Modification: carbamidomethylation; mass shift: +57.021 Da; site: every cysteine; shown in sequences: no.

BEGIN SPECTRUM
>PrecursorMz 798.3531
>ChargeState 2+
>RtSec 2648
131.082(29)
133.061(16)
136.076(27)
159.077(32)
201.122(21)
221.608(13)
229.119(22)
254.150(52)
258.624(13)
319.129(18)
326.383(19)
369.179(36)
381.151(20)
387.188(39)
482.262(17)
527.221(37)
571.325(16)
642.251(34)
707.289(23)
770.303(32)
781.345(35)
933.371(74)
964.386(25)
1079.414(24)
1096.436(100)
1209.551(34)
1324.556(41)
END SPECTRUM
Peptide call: GTIDLYYQDHQEN [confident, 99%]
Modifications: none | Mass error: +1.1 ppm | Matched intensity: 77% | Bonds covered: 9 of 12 | Source protein: SspA (sspA, C5H8J4) | Protein positions: 182-194 | Neutral mass: 1594.692 Da | Specificity: one end was not made by the enzyme
Assignments: a(2) 131.082, y(1) 133.061, imm(Y) 136.076, b(2) 159.077, int ID-CO 201.122, int ID 229.119, b(3)-H2O 254.150, b(4)-H2O 369.179, int QDH 381.151, b(4) 387.188, b(5)-H2O 482.262, y(4) 527.221, y(5) 642.251, y(6) 770.303, y(7) 933.371, y(8)-NH3 1079.414, y(8) 1096.436, y(10) 1324.556

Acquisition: The study's record names Lathyrus oleraceus and Aspergillus oryzae RIB40. The study asks how spore inoculum size affects solid-state fermentation of whole yellow pea by Aspergillus oryzae, grown for 7 days. Aqueous extracts of colonized peas from different inoculum sizes were compared by secretome proteomics, alongside enzyme assays, colonization, biomass loss and sporulation. Aqueous extracts of colonized peas; SDC lysis, TCEP/CAA reduction-alkylation, Lys-C/trypsin digestion, C18 cleanup; nanoLC C18 85 min gradient, Orbitrap Exploris 480 DDA HCD, technical triplicates. Sample conditions: material: aqueous extract of colonized pea; time: 7 days; medium: whole yellow pea (solid-state fermentation). Enzyme: trypsin. Acquisition was done on Orbitrap Exploris 480.